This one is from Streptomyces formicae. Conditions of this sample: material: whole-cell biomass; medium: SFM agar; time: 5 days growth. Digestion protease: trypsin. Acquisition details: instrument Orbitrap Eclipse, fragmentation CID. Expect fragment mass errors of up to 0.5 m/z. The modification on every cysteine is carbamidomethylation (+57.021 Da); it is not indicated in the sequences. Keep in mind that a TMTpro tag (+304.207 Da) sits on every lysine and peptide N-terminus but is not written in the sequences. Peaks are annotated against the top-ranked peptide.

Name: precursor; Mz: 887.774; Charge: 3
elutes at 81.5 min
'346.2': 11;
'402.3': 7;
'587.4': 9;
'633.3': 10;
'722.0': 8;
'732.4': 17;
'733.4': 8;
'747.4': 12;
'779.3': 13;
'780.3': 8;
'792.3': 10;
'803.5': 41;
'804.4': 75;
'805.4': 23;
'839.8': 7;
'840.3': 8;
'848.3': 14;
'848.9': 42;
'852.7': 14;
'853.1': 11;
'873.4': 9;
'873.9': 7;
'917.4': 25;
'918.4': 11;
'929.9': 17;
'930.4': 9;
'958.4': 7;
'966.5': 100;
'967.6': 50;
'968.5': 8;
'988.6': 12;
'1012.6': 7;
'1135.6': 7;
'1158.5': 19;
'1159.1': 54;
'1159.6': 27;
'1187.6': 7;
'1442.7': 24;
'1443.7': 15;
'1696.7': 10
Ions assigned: {"y3 +GNR": 346.2, "y5 +QL": 587.4, "y6 +C": 747.4, "y7 +G": 804.4, "y8 +L": 917.4, "y9 +A": 988.6, "y15²⁺": 848.3, "b4": 633.3, "b5 +V": 732.4, "b6 +A": 803.5, "b6²⁺": 402.3, "b7 +Y": 966.5, "b16²⁺": 958.4, "b19²⁺ +CQL": 1159.1, "b20²⁺ +G": 1187.6, "y16²⁺ or b15²⁺": 929.9, "b5 isotope": 733.4, "y7 isotope": 805.4, "y8 isotope": 918.4, "b7 isotope": 967.6}
First choice: SGALVAYPTDSCFALGCQLGNR
ID confidence: near certain, 99%
Chemical formula: C108[13C]7H182N30[15N]2O36S2
Theoretical neutral mass: 2660.3011 Da
Explained intensity: 66%
Cleavages seen: 11 of 21
Protein's organism: Streptomyces formicae
Measured neutral mass: 2660.300 Da
Order taken from the database: S1-L4, P8-F13, Q18-L19, N21-R22